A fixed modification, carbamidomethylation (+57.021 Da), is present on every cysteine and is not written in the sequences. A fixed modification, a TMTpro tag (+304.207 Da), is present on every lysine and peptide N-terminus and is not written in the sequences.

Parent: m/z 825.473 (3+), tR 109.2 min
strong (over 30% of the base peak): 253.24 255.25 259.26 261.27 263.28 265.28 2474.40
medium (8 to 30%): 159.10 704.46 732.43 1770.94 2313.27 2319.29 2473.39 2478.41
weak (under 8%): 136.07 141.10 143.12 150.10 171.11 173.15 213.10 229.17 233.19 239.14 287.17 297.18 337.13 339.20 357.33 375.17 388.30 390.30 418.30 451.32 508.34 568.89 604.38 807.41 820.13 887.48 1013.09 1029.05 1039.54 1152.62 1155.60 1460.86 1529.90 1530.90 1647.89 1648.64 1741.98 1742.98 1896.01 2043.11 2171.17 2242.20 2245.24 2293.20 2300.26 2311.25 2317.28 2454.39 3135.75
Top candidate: LWQPDACYKPVGK
How sure: 0.90
Chemical formula: C96[13C]21H183N21[15N]6O28S | Calculated monoisotopic mass: 2473.3973 Da | Observed mass: 2473.397 Da | Order taken from the database: P4-D5, A6-Y8, P10-V11
Explained peaks:
mz,ion
2474.40,precursor
704.46,y(4)
1770.94,b(9)
732.43,b(3)
1742.98,y(10)
418.30,b(1)
1029.05,y(12)++
1530.90,y(8)
604.38,b(2)
136.07,immonium Y
390.30,a(1)
508.34,y(2)
451.32,y(1)
568.89,y(5)++

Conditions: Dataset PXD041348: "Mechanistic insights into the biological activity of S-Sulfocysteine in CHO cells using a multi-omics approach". The sample was sourced from Cricetulus griseus. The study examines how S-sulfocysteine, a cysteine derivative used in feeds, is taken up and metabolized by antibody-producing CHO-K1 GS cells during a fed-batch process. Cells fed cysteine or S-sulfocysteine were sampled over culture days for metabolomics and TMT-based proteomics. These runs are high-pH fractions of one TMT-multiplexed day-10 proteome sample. Sample details: run type: fraction series; strain: CHO-K1 GS; material: cells; extract: tryptic peptides, high pH reversed-phase fraction; fraction: fraction 4. Enzymatic digestion was performed using trypsin. Measurements were performed with timsTOF Pro as the instrument.